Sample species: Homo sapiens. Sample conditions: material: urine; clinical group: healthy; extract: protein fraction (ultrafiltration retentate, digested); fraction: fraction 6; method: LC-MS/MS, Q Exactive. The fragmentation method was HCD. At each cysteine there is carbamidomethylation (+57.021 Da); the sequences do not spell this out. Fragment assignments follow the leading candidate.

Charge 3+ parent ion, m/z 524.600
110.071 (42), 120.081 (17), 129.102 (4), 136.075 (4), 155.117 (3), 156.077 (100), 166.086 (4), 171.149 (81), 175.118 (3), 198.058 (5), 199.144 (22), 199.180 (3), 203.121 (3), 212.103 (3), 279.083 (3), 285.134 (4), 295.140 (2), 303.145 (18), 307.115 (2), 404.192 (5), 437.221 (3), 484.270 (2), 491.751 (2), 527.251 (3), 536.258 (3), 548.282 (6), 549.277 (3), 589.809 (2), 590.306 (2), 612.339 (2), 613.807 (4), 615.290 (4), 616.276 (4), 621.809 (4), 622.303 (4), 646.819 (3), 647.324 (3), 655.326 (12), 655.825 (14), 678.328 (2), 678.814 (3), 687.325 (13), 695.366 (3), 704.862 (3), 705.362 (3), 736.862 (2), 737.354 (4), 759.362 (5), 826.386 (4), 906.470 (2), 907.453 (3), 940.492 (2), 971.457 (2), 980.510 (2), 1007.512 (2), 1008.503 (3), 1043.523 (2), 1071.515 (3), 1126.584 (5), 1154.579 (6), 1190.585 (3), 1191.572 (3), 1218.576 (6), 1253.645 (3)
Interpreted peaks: 156.077 y1, 303.145 y2, 404.192 y3, 615.290 y5, 826.386 y7, 491.751 y8(2+), 548.282 y9(2+), 613.807 y10(2+), 687.325 y11(2+), 736.862 y12(2+), 199.144 b2, 590.306 b5, 285.134 y2-H2O, 655.326 y11-CH4SO(2+), 678.328 y11-H2O(2+), 678.814 y11-NH3(2+), 704.862 y12-CH4SO(2+), 171.149 a2, 212.103 internal PN, 279.083 internal M(ox)M, 110.071 immonium H, 120.081 immonium F, 655.825 y11-CH4SO(2+) iso1, 705.362 y12-CH4SO(2+) iso1
Ranking:
* VVM(ox)MIRPNPNTFH [50%]
* VVMM(ox)IRPNPNTFH [45%]
The fragments leave the site open.
Protein's organism: Homo sapiens